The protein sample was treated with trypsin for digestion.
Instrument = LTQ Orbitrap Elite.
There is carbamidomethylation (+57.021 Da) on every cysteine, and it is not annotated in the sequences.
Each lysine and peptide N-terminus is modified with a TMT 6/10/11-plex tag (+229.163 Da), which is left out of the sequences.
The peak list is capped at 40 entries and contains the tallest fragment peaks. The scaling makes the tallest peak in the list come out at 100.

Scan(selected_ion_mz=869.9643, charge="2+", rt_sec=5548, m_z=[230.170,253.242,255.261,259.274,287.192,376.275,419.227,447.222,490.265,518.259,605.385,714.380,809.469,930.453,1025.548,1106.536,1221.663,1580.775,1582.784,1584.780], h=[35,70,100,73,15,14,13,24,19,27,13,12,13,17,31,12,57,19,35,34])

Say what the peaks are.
{"tag ion": 230.170, "b(1)+": 287.192, "y(1)+": 376.275, "a(2)+": 419.227, "b(2)+": 447.222, "a(3)+": 490.265, "b(3)+": 518.259, "y(3)+": 605.385, "b(5)+": 714.380, "y(5)+": 809.469, "b(7)+": 930.453, "y(7)+": 1025.548, "y(9)+": 1221.663}

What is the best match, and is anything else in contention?
* GCAPVSEGFQTK | 0.99